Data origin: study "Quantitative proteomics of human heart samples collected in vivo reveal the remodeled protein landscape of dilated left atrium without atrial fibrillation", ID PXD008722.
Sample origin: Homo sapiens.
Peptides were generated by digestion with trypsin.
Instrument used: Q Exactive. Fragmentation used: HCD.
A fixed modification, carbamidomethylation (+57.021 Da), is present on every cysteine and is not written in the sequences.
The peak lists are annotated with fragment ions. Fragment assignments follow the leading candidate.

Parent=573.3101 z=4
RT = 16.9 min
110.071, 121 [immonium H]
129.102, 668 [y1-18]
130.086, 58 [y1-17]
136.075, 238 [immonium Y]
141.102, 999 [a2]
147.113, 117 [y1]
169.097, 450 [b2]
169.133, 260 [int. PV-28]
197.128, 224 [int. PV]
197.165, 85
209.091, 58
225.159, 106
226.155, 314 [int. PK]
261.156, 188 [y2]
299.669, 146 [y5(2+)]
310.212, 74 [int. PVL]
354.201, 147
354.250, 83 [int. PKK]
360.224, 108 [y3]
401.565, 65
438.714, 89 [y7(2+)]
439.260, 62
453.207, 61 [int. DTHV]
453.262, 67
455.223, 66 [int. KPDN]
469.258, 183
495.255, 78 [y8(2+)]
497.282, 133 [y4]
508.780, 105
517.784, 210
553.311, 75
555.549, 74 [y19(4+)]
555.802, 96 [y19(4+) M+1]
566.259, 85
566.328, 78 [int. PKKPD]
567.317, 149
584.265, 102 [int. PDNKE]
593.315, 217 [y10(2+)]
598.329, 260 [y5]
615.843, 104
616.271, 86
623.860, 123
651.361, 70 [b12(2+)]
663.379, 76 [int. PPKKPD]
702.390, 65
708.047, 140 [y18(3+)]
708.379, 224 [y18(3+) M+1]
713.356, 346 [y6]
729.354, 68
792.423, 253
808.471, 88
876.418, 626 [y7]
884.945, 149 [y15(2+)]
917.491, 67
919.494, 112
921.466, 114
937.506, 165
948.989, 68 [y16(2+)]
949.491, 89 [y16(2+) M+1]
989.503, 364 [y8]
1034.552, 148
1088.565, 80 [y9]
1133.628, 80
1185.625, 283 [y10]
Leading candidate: APPKKPDNKEPVLYDTHVNK (99%)
PTMs: none | Precursor error: -0.2 ppm | Matched intensity: 73% | Cleavages seen: 14 of 19 | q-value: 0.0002 | Protein: Titin (TTN, Q8WZ42) | Taxon: Homo sapiens | Residues the ladder does not order: P3-K4, P6-E10